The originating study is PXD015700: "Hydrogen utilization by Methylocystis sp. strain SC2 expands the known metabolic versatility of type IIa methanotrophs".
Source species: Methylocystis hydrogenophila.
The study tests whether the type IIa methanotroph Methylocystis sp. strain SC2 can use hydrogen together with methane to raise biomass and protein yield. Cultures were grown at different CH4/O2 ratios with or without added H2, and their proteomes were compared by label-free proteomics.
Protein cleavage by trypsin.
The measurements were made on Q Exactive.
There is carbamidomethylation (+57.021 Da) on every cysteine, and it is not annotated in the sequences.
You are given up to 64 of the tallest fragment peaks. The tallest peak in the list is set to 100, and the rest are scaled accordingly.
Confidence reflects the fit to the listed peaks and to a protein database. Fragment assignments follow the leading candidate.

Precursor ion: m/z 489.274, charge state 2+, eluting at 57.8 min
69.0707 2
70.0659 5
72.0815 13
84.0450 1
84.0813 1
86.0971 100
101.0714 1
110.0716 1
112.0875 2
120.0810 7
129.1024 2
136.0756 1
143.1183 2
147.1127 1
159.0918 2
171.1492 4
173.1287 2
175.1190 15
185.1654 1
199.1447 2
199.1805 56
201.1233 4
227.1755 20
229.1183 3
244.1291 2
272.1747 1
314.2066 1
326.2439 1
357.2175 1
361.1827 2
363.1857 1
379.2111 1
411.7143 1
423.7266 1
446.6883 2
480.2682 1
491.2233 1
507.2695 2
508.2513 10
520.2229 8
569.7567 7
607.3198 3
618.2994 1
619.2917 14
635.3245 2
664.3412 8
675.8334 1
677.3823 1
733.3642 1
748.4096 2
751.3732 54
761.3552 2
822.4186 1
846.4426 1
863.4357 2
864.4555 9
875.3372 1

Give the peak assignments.
72.0815 immonium V, 86.0971 immonium L/I, 112.0875 immonium R-NH3, 120.0810 immonium F, 173.1287 int LS-CO, 175.1190 y1, 199.1805 a2, 201.1233 int LS, 227.1755 b2, 244.1291 int SGV, 314.2066 b3, 361.1827 y3, 423.7266 y8-H2O++, 480.2682 precursor-H2O++, 491.2233 y4-NH3, 508.2513 y4, 607.3198 y5, 664.3412 y6, 733.3642 y7-H2O, 751.3732 y7, 846.4426 y8-H2O, 864.4555 y8

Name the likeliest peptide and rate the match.
ILSGVFADR
ID confidence: 99%